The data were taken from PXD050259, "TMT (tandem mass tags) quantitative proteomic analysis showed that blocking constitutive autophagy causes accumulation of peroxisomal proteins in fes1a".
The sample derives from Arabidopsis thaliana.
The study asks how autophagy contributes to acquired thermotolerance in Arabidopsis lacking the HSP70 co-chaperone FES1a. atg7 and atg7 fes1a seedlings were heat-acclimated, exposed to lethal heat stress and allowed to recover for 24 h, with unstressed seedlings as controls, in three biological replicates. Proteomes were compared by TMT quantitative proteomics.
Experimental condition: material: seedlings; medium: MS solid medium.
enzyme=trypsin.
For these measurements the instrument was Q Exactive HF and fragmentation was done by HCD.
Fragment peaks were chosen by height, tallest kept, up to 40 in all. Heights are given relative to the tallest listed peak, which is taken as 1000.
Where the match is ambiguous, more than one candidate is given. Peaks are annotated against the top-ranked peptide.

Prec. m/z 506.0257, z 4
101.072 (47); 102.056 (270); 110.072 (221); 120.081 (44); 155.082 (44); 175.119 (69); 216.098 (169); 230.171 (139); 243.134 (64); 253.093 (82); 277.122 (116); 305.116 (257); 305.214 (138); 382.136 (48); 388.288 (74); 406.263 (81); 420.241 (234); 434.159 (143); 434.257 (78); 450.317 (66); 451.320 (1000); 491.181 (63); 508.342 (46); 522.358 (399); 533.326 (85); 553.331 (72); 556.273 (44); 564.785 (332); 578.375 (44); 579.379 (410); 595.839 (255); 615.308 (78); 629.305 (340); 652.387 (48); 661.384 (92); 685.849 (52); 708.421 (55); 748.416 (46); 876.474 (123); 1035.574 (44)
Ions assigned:
y1 +K[TMTpro] 451.320
y2 +A 522.358
b1 +[TMTpro]-D 420.241
b2 +I 533.326
b3 +Q 661.384
b4 +S 748.416
b5 +Q 876.474
b7^2 +HD 564.785
b8^2 +E 629.305
b9^2 +L 685.849
b7-NH3^2 556.273
internal-QS 216.098
internal-EL 243.134
internal-HD 253.093
internal-HDE 382.136
Q immonium 101.072
E immonium 102.056
H immonium 110.072
tag ion 305.214
Best candidate: [TMTpro]-DIQSQHDELEAK[TMTpro]
Estimated confidence: almost certain, 99%
Chemical formula: C74[13C]14H143N19[15N]4O30 | Mass error: +0.7 ppm | Residues whose order the peaks leave open: H6-D7